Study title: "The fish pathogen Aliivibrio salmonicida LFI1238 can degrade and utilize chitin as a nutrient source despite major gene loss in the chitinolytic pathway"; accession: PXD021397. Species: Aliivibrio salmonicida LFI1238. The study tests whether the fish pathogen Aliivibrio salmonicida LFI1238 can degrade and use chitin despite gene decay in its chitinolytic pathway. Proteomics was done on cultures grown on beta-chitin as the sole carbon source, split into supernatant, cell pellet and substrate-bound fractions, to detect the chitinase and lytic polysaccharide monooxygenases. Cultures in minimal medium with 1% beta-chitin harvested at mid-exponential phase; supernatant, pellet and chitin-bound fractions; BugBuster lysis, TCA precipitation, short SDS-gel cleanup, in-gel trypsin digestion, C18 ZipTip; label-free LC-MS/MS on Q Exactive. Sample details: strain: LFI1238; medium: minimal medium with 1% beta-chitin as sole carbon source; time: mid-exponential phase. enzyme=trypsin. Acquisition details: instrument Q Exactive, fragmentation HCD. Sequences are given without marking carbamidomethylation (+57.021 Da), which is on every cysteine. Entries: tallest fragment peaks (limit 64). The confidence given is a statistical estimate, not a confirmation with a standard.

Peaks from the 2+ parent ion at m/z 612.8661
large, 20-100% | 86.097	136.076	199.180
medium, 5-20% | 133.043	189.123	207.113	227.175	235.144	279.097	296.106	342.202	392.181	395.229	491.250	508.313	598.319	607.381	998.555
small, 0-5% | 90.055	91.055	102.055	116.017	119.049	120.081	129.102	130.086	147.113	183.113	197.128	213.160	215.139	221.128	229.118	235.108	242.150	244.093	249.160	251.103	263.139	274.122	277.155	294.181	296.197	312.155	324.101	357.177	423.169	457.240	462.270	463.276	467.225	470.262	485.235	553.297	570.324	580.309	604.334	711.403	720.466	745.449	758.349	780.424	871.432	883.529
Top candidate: LIDYIVLTFK, 99%
PTMs: none
Molecular formula: C61H97N11O15
Mass error: +0.9 ppm
Matched intensity: 72%
Bond coverage: 8 of 9
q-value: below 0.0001
Protein match: serine-type D-Ala-D-Ala carboxypeptidase (dacA, B6EIF6)
Location: 378-387
Annotated peaks:
ion	m/z
immonium L/I	86.097
immonium F	120.081
y1-18	129.102
y1-17	130.086
immonium Y	136.076
y1	147.113
LT-18 internal	197.128
a2	199.180
IV internal	213.160
LT internal	215.139
b2	227.175
ID internal	229.118
DY-28 internal	251.103
y2-17	277.155
DY internal	279.097
y2	294.181
b3	342.202
IDY internal	392.181
y3	395.229
DYIV internal	491.250
y4	508.313
y5	607.381
y6	720.466
y7	883.529
y8	998.555